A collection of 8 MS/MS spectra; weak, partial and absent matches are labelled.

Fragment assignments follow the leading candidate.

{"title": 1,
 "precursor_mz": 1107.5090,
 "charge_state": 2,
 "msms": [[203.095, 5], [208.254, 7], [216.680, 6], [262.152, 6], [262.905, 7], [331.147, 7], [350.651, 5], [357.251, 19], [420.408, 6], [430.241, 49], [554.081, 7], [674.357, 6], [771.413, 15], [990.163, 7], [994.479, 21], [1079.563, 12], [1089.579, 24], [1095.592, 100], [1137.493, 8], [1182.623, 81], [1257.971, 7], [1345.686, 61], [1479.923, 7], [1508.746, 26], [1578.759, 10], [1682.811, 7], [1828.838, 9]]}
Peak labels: y10 (1095.59), y11 (1182.62), y12 (1345.69), y4 (430.24), y13 (1508.75), y7 (771.41), y14-NH3 (1578.76), y15 (1682.81), y2 (262.15)
Interpretation: VNDDSSSYYSPNINNLPASR via the M+1 peak
Probability: 0.90
Modifications: none
Calculated monoisotopic mass: 2212.0033 Da
Bond coverage: 8 of 19
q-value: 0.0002

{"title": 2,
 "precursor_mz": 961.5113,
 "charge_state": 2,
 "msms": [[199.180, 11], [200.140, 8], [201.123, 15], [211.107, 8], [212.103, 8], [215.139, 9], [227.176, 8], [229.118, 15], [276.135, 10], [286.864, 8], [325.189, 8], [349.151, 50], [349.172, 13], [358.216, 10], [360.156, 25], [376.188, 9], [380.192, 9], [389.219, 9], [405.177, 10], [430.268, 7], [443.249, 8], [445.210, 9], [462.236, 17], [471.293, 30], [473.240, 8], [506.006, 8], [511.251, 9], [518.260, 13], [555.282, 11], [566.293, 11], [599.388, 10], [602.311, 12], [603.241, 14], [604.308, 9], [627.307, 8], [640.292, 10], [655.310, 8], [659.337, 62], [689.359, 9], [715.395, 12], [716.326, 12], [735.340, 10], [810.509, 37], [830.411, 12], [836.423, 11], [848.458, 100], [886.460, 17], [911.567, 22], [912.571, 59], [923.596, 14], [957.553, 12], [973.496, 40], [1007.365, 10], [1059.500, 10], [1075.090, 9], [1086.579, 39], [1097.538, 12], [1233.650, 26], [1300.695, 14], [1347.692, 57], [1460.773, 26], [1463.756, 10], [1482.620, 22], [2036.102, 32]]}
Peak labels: y6 (659.34), y12 (1347.69), b3 (349.15), y9 (973.50), y10 (1086.58), y11 (1233.65), y13 (1460.77), y8 (886.46), b4 (462.24), y3 (349.17), b7 (836.42), b4-NH3 (445.21), b6 (689.36), internal NLP (325.19)
Interpretation: NSFIINFISNLPNVSDK
Probability: 0.90
Modifications: none
Calculated monoisotopic mass: 1920.9945 Da
Bond coverage: 9 of 16
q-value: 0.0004

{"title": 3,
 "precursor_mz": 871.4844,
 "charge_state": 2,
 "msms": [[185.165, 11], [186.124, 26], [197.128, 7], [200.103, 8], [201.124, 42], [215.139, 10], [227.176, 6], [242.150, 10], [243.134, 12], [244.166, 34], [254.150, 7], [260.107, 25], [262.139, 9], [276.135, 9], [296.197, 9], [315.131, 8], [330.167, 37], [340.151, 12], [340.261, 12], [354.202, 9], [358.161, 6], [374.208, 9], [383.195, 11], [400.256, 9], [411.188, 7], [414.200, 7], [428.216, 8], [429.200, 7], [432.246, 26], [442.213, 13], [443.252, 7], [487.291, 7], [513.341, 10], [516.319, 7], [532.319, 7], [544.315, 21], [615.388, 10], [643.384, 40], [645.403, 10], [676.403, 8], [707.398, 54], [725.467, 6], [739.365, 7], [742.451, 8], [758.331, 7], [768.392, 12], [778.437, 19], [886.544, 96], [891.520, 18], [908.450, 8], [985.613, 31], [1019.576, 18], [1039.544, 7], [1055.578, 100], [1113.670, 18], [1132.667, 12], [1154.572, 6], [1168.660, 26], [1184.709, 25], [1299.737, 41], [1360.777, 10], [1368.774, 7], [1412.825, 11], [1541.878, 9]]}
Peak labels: y8 (886.54), b2 (201.12), y12 (1299.74), internal PLYLGV (643.38), b3 (330.17), y2 (244.17), y9 (985.61), y11 (1184.71), internal PLYLG (544.32), y10 (1113.67), internal ELD-H2O (340.15), y13 (1412.83), y5 (513.34), y4 (400.26), internal PLY (374.21), y14 (1541.88), internal DAQ (315.13), y6 (676.40), internal LDAQ (428.22), internal GVP (254.15), internal PLYL (487.29), internal DAQV (414.20), internal ELDA (429.20), b4 (443.25), b7-H2O (739.37), internal ELD (358.16)
Interpretation: SLELDAQVPLYLGVPK
Probability: 0.90
Modifications: none
Calculated monoisotopic mass: 1740.9662 Da
Bond coverage: 11 of 15
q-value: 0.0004

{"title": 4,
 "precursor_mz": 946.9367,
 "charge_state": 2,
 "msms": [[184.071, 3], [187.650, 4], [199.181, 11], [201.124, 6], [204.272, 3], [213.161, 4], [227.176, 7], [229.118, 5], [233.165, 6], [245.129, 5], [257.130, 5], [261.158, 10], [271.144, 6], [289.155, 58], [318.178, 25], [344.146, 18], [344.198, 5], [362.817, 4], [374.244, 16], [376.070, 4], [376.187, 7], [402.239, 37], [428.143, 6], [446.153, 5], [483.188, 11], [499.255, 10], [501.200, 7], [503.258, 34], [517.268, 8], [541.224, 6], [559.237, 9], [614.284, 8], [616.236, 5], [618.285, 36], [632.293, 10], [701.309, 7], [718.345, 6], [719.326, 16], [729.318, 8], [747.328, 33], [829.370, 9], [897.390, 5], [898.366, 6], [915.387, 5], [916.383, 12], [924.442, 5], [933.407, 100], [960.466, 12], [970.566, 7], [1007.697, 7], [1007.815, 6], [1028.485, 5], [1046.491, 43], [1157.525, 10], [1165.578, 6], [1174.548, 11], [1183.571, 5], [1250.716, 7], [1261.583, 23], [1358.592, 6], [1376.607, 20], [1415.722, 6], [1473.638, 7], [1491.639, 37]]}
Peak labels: y8 (933.41), b2 (289.16), y9 (1046.49), b3 (402.24), y13 (1491.64), y6 (618.29), y5 (503.26), y7 (747.33), y3 (318.18), y11 (1261.58), y12 (1376.61), internal IDD (344.15), b6 (719.33), a3 (374.24), y8-NH3 (916.38), b8 (960.47), y10 (1174.55), b4-H2O (499.26), y10-NH3 (1157.53), y2 (261.16), b5 (632.29), b7-H2O (829.37), b5-H2O (614.28), b4 (517.27), y7-H2O (729.32), y13-H2O (1473.64), b6-H2O (701.31), internal FID (376.19), b2-H2O (271.14), y12-H2O (1358.59), internal ID-CO (201.12), internal ID (229.12), y9-H2O (1028.49), internal DDSQ (446.15)
Interpretation: (+27.99)-IFIDDSQIWEDGQGNK
Probability: 0.85
Modifications: formylation on the N-terminus
Calculated monoisotopic mass: 1891.8588 Da
Bond coverage: 12 of 15
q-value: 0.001

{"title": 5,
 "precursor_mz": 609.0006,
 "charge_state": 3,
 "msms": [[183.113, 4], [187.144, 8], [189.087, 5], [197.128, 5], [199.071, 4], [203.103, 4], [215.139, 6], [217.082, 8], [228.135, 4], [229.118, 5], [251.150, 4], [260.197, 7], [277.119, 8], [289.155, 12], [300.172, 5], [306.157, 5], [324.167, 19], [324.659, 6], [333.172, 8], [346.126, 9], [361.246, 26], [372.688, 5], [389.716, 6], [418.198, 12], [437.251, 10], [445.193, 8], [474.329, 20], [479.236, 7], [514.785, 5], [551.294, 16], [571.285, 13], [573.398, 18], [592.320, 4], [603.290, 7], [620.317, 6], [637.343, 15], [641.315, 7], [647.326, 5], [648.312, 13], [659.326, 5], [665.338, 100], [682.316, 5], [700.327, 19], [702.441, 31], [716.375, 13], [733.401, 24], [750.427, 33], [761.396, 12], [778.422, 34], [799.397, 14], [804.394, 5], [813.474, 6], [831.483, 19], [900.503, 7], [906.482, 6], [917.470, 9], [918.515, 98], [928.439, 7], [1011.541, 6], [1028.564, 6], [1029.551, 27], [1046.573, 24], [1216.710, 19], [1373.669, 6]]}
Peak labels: b6 (665.34), y8 (918.52), b7 (778.42), a7 (750.43), y6 (702.44), y9-NH3 (1029.55), y3 (361.25), y9 (1046.57), y4 (474.33), y7 (831.48), b3 (324.17), y5 (573.40), b5 (551.29), a6 (637.34), b6-NH3 (648.31), b7-NH3 (761.40), b4 (437.25), internal SEE (346.13), internal LT-CO (187.14), b6++ (333.17), internal SEEV (445.19), internal SE (217.08), y2 (260.20), internal HLNN (479.24), y8-H2O (900.50), b8 (906.48), b6-NH3++ (324.66), internal LT (215.14), y7-H2O (813.47), y9-H2O (1028.56), b7++ (389.72), y9-H2O++ (514.79), b6-H2O (647.33), internal LT-H2O (197.13), internal EV (229.12), b3-H2O (306.16), internal SE-CO (189.09), internal LN (228.14), internal HL (251.15), internal SE-H2O (199.07)
Interpretation: SVHLNNLQSEEVLTLK via the M+1 peak
Probability: 0.99
Modifications: none
Calculated monoisotopic mass: 1822.9789 Da
Bond coverage: 12 of 15
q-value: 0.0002

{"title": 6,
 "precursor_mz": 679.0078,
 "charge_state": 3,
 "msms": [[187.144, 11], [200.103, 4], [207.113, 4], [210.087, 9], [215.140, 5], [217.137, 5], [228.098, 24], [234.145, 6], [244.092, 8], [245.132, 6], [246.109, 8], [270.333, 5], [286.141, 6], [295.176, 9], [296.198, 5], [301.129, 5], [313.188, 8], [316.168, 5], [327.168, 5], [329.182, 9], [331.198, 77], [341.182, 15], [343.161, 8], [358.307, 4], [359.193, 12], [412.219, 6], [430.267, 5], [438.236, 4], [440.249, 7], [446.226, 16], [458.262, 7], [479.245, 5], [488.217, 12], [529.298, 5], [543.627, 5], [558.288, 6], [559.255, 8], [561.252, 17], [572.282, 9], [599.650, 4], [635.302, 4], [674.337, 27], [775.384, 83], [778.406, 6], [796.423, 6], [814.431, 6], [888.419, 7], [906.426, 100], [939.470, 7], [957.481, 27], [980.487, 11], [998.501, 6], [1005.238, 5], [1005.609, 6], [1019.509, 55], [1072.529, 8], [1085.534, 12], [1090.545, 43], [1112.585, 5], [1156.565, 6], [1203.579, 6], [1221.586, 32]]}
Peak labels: y8 (906.43), y7 (775.38), y3 (331.20), y9 (1019.51), y10 (1090.55), y11 (1221.59), y6 (674.34), b3-H2O (228.10), y5 (561.25), y4 (446.23), b4-H2O (341.18), b4 (359.19), y19-H2O++ (980.49), internal TI-CO (187.14), internal AGD (244.09), b3 (246.11), internal VAGD (343.16), y3-H2O (313.19), y10-H2O (1072.53), y8-H2O (888.42), b5 (458.26), b5-H2O (440.25), y2 (234.15), y11-H2O (1203.58), b9-H2O (796.42), b9 (814.43), b11-H2O (998.50), internal GDI (286.14), internal IM (245.13), internal IM-CO (217.14), a5 (430.27), internal IMA (316.17), internal TI (215.14), b6 (529.30)
Interpretation: GSTIVAGDIMAIMTLDDPSK
Probability: 0.99
Modifications: none
Calculated monoisotopic mass: 2034.0013 Da
Bond coverage: 14 of 19
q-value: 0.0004

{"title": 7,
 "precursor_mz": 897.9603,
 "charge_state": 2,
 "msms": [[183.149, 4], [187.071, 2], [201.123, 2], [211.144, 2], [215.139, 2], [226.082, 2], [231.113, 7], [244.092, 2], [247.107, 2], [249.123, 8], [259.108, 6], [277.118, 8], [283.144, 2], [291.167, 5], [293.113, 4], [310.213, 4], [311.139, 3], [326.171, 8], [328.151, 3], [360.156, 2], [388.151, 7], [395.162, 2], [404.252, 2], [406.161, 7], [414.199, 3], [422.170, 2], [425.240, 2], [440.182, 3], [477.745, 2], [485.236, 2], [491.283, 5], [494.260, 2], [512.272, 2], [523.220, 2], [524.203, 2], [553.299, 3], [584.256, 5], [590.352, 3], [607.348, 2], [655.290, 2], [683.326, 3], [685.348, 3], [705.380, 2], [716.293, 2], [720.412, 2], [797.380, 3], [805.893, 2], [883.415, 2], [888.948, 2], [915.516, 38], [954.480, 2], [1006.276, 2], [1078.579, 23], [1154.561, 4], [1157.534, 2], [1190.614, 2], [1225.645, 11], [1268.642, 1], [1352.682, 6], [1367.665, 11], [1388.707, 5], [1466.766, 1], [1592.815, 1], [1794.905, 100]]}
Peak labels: no ion series assigned
Interpretation: unidentified

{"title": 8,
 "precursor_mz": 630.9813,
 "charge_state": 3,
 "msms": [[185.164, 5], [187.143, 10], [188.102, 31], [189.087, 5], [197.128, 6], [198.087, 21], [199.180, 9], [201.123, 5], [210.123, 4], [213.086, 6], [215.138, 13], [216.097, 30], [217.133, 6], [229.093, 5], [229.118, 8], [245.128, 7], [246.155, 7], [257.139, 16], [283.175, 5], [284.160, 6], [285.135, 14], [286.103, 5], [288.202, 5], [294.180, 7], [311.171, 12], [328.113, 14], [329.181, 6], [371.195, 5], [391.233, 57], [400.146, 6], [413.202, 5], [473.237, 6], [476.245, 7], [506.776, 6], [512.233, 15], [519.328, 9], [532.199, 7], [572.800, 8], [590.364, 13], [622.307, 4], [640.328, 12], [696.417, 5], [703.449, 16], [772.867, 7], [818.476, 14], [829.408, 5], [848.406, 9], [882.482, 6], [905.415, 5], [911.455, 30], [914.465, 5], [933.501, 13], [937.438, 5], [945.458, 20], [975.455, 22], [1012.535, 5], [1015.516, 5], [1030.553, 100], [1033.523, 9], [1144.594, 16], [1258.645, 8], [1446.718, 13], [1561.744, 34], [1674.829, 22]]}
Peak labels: y9 (1030.55), y3 (391.23), y14 (1561.74), a2 (188.10), b2 (216.10), y15 (1674.83), b2-H2O (198.09), prec++ (945.46), y6 (703.45), y10 (1144.59), internal PDDIA (512.23), y7 (818.48), internal PDD (328.11), y8 (933.50), y13 (1446.72), internal TI (215.14), y5 (590.36), b3-H2O (311.17), internal PDDIAK (640.33), internal TI-CO (187.14), y4 (519.33), y11 (1258.65), internal ID (229.12), y10++ (572.80), internal PF (245.13), y14-NH3++ (772.87), y2 (294.18), internal PD (213.09), internal TI-H2O (197.13), internal PF-CO (217.13), b3 (329.18), y9-H2O++ (506.78), internal ID-CO (201.12), internal NN (229.09), y9-H2O (1012.54), y15-NH3++ (829.41), internal ST (189.09)
Interpretation: NTIDSTNNPDDIAKPFK via the M+1 peak
Probability: 0.99
Modifications: none
Calculated monoisotopic mass: 1888.9167 Da
Bond coverage: 13 of 16
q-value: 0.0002

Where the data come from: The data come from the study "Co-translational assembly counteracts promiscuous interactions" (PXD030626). Sample from Saccharomyces cerevisiae. Protease used: trypsin. The data come from Orbitrap Fusion Lumos. Processing: isotope clusters collapsed and converted to charge 1; other peaks left as measured.